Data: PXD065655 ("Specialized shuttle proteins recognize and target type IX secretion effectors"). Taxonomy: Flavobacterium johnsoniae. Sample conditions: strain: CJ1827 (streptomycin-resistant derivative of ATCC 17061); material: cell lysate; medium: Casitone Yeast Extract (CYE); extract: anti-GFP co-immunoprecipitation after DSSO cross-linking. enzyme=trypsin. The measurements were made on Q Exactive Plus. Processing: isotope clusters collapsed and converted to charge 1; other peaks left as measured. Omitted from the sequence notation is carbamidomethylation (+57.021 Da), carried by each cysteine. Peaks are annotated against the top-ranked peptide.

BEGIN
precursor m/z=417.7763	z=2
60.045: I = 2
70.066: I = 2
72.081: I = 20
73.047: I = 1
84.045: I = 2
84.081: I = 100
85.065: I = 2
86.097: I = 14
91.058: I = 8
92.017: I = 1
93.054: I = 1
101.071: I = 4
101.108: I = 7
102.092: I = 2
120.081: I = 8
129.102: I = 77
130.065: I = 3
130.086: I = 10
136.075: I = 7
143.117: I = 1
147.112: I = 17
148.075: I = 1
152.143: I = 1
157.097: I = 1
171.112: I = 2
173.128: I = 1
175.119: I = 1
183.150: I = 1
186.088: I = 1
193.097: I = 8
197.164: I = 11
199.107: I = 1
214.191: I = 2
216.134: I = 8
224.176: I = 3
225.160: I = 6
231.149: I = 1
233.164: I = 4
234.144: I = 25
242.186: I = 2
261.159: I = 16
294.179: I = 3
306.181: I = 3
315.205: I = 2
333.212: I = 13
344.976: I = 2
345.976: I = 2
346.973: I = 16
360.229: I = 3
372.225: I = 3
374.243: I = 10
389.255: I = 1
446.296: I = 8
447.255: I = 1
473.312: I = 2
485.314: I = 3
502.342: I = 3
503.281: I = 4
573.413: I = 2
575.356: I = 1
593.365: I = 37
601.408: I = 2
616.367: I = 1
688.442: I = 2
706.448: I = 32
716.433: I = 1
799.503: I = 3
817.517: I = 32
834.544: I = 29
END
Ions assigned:
m/z 147.11: y1 +K
m/z 234.14: y2 +S
m/z 333.21: y3 +V
m/z 446.30: y4 +L
m/z 593.37: y5 +F
m/z 706.45: y6 +L
m/z 242.19: b2 +KL
m/z 389.26: b3 +F
m/z 502.34: b4 +L
m/z 601.41: b5 +V
m/z 688.44: b6 +S
m/z 129.10: y1-H2O
m/z 130.09: y1-NH3
m/z 216.13: y2-H2O
m/z 315.21: y3-H2O
m/z 575.36: y5-H2O
m/z 224.18: b2-H2O
m/z 225.16: b2-NH3
m/z 372.23: b3-NH3
m/z 485.31: b4-NH3
m/z 101.11: a1
m/z 214.19: a2
m/z 573.41: a5
m/z 834.54: precursor
m/z 360.23: internal FLV
m/z 374.24: internal LFL
m/z 473.31: internal LFLV
m/z 60.05: Imm-S
m/z 72.08: Imm-V
m/z 84.08: Imm-K-NH3
m/z 86.10: Imm-L/I
m/z 120.08: Imm-F
Leading candidate: KLFLVSK
How sure: confident, 99%
Close rivals: none close
Mods: none
Mass error: +0.7 ppm
Explained intensity: 75%
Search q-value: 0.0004
Neutral mass: 833.538 Da
Residues whose order the peaks leave open: none